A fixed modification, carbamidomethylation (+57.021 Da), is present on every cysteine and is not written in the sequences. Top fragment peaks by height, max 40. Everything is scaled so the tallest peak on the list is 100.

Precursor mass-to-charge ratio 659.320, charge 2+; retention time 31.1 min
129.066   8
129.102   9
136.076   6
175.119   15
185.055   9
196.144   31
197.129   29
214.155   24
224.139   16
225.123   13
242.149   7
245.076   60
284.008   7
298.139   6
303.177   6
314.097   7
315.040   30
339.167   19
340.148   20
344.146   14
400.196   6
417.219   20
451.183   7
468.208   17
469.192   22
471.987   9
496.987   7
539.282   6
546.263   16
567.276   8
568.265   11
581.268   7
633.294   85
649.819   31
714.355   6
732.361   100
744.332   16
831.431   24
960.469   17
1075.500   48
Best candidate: QLDEVVSENQR selected as M+1
P(correct): 90%
Modifications: none
Share of listed intensity explained: 76%
Backbone bonds with an ion: 9 of 10
Source protein: Cyclic AMP-dependent transcription factor ATF-6 alpha (ATF6, P18850)
Protein positions: 358-368
Taxon: Homo sapiens
Neutral mass: 1316.625 Da (M+1 peak)
Marked peaks: y1 (175.119) | a2 (214.155) | b2-H2O (224.139) | b2-NH3 (225.123) | b2 (242.149) | DE internal (245.076) | y2 (303.177) | b3-H2O (339.167) | b3-NH3 (340.148) | DEV internal (344.146) | y3-NH3 (400.196) | y3 (417.219) | b4-H2O (468.208) | b4-NH3 (469.192) | y4 (546.263) | b5-H2O (567.276) | b5-NH3 (568.265) | y5 (633.294) | prec-H2O²⁺ (649.819) | y6-H2O (714.355) | y6 (732.361) | y7 (831.431) | y8 (960.469) | y9 (1075.500)

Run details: Taxonomy: Homo sapiens. The digestion used trypsin. Fragmentation | HCD.